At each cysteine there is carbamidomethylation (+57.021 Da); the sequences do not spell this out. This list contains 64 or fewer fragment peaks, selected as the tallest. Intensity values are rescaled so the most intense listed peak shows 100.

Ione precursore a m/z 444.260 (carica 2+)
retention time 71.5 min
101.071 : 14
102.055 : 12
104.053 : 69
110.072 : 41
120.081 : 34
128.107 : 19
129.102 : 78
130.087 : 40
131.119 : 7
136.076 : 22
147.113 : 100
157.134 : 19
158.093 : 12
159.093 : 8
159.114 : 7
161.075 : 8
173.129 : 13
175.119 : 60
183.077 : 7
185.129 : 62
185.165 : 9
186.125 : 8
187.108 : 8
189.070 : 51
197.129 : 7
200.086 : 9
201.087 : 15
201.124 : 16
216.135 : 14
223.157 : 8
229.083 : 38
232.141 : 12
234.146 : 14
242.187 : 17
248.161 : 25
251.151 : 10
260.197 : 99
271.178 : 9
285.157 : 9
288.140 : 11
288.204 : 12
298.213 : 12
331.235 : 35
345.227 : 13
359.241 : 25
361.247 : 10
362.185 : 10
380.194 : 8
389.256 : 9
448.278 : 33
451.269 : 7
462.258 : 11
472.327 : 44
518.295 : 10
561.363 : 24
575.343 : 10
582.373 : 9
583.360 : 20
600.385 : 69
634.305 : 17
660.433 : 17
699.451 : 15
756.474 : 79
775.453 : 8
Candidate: MGVQLALR
Assignment confidence: 99%
Not ruled out: none in contention
Modifications: none | Molecular formula: C38H70N12O10S | Theoretical neutral mass: 886.5059 Da | Matched intensity: 34% | Backbone bonds with an ion: 7 of 7 | Protein: MOSC domain-containing protein (692954, A0A8R2RB64) | Protein positions: 315-322 | Protein's organism: Bombyx mori | Observed mass: 886.505 Da | Residues whose order the peaks leave open: none
Interpreted peaks:
101.071 : 14 "Imm-Q"
102.055 : 12 "n/a"
104.053 : 69 "Imm-M"
110.072 : 41 "n/a"
120.081 : 34 "n/a"
128.107 : 19 "n/a"
129.102 : 78 "n/a"
130.087 : 40 "n/a"
131.119 : 7 "n/a"
136.076 : 22 "n/a"
147.113 : 100 "n/a"
157.134 : 19 "n/a"
158.093 : 12 "y1-NH3+"
159.093 : 8 "n/a"
159.114 : 7 "n/a"
161.075 : 8 "a2+"
173.129 : 13 "n/a"
175.119 : 60 "y1+"
183.077 : 7 "n/a"
185.129 : 62 "n/a"
185.165 : 9 "n/a"
186.125 : 8 "n/a"
187.108 : 8 "n/a"
189.070 : 51 "b2+"
197.129 : 7 "n/a"
200.086 : 9 "n/a"
201.087 : 15 "n/a"
201.124 : 16 "n/a"
216.135 : 14 "n/a"
223.157 : 8 "n/a"
229.083 : 38 "n/a"
232.141 : 12 "n/a"
234.146 : 14 "n/a"
242.187 : 17 "n/a"
248.161 : 25 "n/a"
251.151 : 10 "n/a"
260.197 : 99 "n/a"
271.178 : 9 "y2-NH3+"
285.157 : 9 "int(GVQ)"
288.140 : 11 "b3+"
288.204 : 12 "y2+"
298.213 : 12 "int(LAL)"
331.235 : 35 "n/a"
345.227 : 13 "n/a"
359.241 : 25 "y3+"
361.247 : 10 "n/a"
362.185 : 10 "n/a"
380.194 : 8 "n/a"
389.256 : 9 "n/a"
448.278 : 33 "n/a"
451.269 : 7 "n/a"
462.258 : 11 "n/a"
472.327 : 44 "y4+"
518.295 : 10 "n/a"
561.363 : 24 "n/a"
575.343 : 10 "n/a"
582.373 : 9 "n/a"
583.360 : 20 "y5-NH3+"
600.385 : 69 "y5+"
634.305 : 17 "n/a"
660.433 : 17 "n/a"
699.451 : 15 "y6+"
756.474 : 79 "y7+"
775.453 : 8 "n/a"

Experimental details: organism=Bombyx mori. The peptides come from proteins digested with trypsin. Spectra were recorded on Orbitrap Exploris 480 using HCD fragmentation.